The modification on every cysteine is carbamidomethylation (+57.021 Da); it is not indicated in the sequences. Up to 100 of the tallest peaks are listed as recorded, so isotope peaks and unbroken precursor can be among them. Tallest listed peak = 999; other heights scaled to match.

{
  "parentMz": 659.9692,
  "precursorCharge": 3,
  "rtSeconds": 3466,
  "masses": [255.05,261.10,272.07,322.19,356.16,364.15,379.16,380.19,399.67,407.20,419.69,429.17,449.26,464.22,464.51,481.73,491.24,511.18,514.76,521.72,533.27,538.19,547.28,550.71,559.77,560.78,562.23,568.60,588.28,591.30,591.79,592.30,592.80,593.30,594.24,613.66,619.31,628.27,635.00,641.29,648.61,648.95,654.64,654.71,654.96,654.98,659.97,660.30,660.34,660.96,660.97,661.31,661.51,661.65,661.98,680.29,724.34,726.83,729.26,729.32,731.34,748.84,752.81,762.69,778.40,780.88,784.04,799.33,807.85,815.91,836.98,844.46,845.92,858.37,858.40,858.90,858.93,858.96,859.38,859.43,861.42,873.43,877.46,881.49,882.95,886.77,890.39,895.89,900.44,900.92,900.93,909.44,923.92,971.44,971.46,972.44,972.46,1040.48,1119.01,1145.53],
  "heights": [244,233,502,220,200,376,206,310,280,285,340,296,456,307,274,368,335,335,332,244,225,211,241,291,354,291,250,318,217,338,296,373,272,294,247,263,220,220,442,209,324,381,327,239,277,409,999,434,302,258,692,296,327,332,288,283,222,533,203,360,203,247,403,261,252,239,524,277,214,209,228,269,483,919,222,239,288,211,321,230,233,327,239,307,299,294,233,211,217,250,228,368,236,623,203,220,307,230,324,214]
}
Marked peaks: 322.19 is y2+ +FR | 729.32 is y5+ +EYD | 858.37 is y6+ +E | 971.44 is y7+ +L | 591.30 is y9++ +PL | 724.34 is y11++ +EH | 780.88 is y12++ +I | 909.44 is y14++ +QE | 356.16 is y5-H2O++ | 900.44 is y14-H2O++ | 900.92 is y14-NH3++ | 272.07 is b2-NH3+ | 261.10 is a2+ | 659.97 is parent+++ | 900.93 is y14-H2O++ M+1 | 972.44 is y7+ M+1
Peptide candidates:
- CQEIEHPLLEEYDFR (prob. 65%)
- CQELEHPLLEEYDFR (prob. 35%)

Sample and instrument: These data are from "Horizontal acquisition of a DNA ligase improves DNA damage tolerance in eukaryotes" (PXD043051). The material is from Adineta vaga. The sample: material: whole animal soluble protein extract. Digestion was done with trypsin. Note that the instrument was timsTOF Pro.